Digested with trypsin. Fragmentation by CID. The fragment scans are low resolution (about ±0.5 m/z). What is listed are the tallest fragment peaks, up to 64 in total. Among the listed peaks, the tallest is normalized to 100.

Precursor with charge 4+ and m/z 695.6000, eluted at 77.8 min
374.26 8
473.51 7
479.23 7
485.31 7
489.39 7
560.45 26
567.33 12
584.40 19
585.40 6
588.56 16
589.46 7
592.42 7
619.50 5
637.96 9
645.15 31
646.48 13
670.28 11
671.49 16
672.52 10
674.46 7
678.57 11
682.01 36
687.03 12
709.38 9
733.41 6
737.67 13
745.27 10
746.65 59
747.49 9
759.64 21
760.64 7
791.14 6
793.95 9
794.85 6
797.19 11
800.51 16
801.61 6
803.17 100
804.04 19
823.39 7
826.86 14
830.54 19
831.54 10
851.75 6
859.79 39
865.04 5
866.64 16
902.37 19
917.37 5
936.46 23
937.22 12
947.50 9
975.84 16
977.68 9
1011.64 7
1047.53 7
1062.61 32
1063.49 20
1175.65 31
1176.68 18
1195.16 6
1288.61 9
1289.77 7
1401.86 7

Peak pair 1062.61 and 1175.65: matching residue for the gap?
With a residue mass of 113.08, leucine or isoleucine (L/I) matches the gap of 113.04.

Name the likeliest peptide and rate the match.
AGIENVSEFDIIEANEAFAAQSVAVGK - firm, 99%

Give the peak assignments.
374.26 y4, 473.51 y5, 485.31 b5, 489.39 y10^2, 560.45 y6, 567.33 b6-NH3, 584.40 b6, 585.40 b6 isotope, 588.56 b11^2, 645.15 b12^2, 646.48 y13^2, 671.49 b7, 682.01 y14^2, 709.38 b13^2, 737.67 y15-H2O^2, 745.27 b14^2, 746.65 y15^2, 759.64 y8, 760.64 y8 isotope, 800.51 b8, 801.61 b8 isotope, 803.17 y16^2, 830.54 y9, 831.54 y9 isotope, 859.79 y17^2, 866.64 b16^2, 902.37 b17^2, 917.37 y18^2, 947.50 b9, 975.84 b18^2, 977.68 y10, 1062.61 b10, 1063.49 b10 isotope, 1175.65 b11, 1176.68 b11 isotope, 1288.61 b12 or b25^2